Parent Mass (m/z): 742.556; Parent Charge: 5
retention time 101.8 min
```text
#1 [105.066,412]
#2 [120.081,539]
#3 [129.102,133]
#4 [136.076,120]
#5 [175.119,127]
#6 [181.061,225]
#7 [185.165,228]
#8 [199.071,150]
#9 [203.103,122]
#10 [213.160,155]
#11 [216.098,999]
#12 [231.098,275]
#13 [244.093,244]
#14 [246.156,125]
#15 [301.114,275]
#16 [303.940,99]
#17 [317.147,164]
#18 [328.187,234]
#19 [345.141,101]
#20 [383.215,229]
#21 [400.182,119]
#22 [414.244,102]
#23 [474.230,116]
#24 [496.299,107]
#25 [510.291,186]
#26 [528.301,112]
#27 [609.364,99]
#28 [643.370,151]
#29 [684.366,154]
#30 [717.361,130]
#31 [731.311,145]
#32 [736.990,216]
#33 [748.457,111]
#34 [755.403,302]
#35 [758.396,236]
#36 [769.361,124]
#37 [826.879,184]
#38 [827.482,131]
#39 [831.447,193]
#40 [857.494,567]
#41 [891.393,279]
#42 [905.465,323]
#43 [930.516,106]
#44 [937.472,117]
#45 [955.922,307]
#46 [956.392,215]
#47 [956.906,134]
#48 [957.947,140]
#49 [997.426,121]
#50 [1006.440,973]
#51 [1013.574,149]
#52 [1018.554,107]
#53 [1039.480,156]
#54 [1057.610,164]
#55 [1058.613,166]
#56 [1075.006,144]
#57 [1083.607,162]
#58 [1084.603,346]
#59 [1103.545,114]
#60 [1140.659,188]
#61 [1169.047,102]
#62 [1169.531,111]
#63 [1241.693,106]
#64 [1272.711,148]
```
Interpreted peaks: 827.48 [y7]; 414.24 [y7 2+]; 957.95 [y16 2+]; 1039.48 [y17 2+]; 1075.01 [y18 2+]; 1169.05 [y20 2+]; 474.23 [b3]; 684.37 [b5]; 755.40 [b6]; 1103.55 [b10]; 129.10 [y1-H2O]; 120.08 [immonium F]; 136.08 [immonium Y]
Candidate: RMWPLAFGSGVGLGMAYSNC[+57.0215]QHDFQAPYLLHGK
Confidence: fairly confident
Modified residues: carbamidomethylation on C20
Formula: C168H246N46O44S3
Intensity explained: 17%
Bonds covered: 9 of 32
Protein match: MICOS complex subunit Mic10 (Micos10, Q7TNS2)
Neutral mass: 3707.744 Da
Residues whose order the peaks leave open: R1-W3, P4-L5, F7-G10, V11-L13, G14-M15, S18-A26, P27-K33

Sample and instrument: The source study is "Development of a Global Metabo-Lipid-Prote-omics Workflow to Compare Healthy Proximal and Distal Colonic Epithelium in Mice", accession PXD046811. Species sampled: Mus musculus. Sample conditions: genotype: wild type; health: healthy. Digested with trypsin. Instrument used: Q Exactive HF-X. Fragmentation used: HCD.